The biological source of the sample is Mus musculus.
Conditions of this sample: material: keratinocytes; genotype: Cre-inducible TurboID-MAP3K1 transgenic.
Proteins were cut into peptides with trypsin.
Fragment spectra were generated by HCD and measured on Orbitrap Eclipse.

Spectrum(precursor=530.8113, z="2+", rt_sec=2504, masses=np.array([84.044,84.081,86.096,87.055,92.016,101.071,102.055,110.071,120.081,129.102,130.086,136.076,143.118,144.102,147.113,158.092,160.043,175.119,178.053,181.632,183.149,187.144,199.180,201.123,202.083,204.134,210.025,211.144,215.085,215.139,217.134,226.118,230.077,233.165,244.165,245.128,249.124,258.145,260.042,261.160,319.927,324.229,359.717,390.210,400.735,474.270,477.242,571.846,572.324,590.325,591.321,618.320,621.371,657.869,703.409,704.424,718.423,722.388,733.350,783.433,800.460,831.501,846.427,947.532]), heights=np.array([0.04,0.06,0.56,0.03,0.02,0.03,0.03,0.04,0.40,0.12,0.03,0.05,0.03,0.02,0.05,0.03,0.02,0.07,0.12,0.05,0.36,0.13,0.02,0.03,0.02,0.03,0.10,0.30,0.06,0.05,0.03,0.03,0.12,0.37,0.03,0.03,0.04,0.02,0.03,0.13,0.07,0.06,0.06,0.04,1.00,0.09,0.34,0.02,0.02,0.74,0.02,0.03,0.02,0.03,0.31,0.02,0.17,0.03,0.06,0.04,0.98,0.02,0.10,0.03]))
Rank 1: IFPLISQSR
Estimated probability: 0.99
Mods: none; Formula: C49H81N13O13; Theoretical neutral mass: 1059.6077 Da; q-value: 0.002; From protein: Rho guanine nucleotide exchange factor 5 (Arhgef5, E9Q7D5); Location: 1365-1373; Taxon: Mus musculus; Observed mass: 1059.608 Da
What each peak is: imm Q-NH3 = 84.044; imm L/I = 86.096; imm Q = 101.071; imm F = 120.081; y1-NH3 = 158.092; y1 = 175.119; internal-PL-CO = 183.149; internal-IS = 201.123; internal-PL = 211.144; internal-FP-CO = 217.134; a2 = 233.165; internal-FP = 245.128; b2 = 261.160; internal-PLI = 324.229; y3 = 390.210; y7²⁺ = 400.735; y8²⁺ = 474.270; y4 = 477.242; y5 = 590.325; y6 = 703.409; y7-NH3 = 783.433; y7 = 800.460; y8 = 947.532